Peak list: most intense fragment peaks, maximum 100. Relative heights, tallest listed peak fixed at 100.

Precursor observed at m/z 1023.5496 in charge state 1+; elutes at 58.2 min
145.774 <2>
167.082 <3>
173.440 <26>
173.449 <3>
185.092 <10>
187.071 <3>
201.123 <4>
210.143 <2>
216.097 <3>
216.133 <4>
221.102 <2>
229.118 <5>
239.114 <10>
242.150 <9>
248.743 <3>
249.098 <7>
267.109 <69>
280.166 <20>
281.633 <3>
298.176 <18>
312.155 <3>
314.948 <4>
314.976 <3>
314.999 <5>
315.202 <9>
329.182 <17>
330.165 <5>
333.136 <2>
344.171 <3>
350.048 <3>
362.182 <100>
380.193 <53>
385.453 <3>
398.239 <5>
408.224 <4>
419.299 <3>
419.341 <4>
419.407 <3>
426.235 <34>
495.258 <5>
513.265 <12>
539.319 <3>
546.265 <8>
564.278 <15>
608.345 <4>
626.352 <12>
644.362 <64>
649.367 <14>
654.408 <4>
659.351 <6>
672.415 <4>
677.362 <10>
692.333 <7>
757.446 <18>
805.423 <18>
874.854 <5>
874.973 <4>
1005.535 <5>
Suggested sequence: HEIPSLQSI
Reliability: confident
Chemical formula: C45H74N12O15 | Calculated mass: 1022.5397 Da | Explained intensity: 63% | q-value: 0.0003 | Protein: E3 ubiquitin-protein ligase UBR4 (UBR4, Q5T4S7) | Neutral mass: 1022.542 Da | Stretches of unproven order: H1-E2, P4-S5, S8-I9
Explained peaks:
644.362	y6
757.446	y7
267.109	b2
380.193	b3
564.278	b5
677.362	b6
805.423	b7
201.123	y2-H2O
329.182	y3-H2O
626.352	y6-H2O
546.265	b5-H2O
659.351	b6-H2O
239.114	a2
649.367	a6
1005.535	p-H2O
167.082	internal-PS-H2O
185.092	internal-PS
216.097	internal-QS
242.150	internal-LQ
280.166	internal-IPS-H2O
298.176	internal-IPS
426.235	internal-PSLQ
513.265	internal-PSLQS

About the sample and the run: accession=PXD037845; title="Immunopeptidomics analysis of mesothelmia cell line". Taxonomy: Homo sapiens. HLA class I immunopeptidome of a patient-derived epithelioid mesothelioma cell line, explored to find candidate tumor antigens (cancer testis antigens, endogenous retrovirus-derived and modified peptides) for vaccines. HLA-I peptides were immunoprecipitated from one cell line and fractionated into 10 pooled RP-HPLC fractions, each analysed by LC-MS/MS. Note that the peptides were measured with no protease digestion. The instrument was Orbitrap Fusion.